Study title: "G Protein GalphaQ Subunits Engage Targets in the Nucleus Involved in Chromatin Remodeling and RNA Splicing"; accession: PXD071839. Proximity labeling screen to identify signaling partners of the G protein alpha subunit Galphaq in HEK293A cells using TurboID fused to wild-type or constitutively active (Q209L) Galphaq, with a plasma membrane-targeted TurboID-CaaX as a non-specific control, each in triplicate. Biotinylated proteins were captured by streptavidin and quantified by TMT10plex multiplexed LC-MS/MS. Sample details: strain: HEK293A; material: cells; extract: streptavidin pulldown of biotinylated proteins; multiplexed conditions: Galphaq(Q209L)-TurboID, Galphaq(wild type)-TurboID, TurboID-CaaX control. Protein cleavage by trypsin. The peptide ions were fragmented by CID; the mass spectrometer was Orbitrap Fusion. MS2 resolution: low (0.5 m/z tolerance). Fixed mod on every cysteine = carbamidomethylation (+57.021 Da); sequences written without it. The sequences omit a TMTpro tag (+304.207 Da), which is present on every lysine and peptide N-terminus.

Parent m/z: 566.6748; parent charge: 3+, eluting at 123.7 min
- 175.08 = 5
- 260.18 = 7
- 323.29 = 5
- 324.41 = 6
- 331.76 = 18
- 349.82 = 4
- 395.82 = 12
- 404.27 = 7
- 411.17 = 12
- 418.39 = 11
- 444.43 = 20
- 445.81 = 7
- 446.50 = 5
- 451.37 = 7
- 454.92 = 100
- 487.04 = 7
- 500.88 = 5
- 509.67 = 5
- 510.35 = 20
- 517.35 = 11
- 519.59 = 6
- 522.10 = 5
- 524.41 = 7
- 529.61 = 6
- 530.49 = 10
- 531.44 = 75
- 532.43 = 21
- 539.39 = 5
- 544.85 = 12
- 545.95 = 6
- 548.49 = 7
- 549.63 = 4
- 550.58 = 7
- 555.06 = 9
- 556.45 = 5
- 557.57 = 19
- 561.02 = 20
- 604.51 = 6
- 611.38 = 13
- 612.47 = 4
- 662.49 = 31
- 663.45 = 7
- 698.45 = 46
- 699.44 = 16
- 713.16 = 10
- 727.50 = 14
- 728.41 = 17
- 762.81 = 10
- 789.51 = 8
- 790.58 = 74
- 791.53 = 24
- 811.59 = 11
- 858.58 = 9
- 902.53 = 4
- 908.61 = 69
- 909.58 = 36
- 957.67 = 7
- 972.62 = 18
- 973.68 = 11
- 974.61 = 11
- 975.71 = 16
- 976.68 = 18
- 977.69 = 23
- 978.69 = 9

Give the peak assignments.
y1 +R 175.08 | y3 +HV 411.17 | y4 +I 524.41 | y5 +S 611.38 | y6 +S 698.45 | y6++ 349.82 | y7 +L 811.59 | y8 +P 908.61 | y8++ 454.92 | b1 +L 418.39 | b2 +L 531.44 | b3 +M 662.49 | b4 +Q 790.58 | b4++ 395.82 | b5++ +P 444.43 | b6++ +L 500.88 | b10++ 713.16 | b11++ +V 762.81 | y8-H2O++ 445.81 | prec-H2O+++ 561.02 | b2 isotope 532.43 | y5 isotope 612.47 | b3 isotope 663.45 | y6 isotope 699.44 | b4 isotope 791.53 | y8 isotope 909.58

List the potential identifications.
1. LLMQPLSSIHVR | 99%

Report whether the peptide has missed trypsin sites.
No.

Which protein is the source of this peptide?
Telomere-associated protein RIF1 (RIF1, Q5UIP0), residues 319 to 330.

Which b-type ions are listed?
b1, b2, b3, b4, b5, b6, b10 and b11.

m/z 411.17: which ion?
m/z 411.17 is identified as y3, representing the last 3 residues (HVR), charge 1+.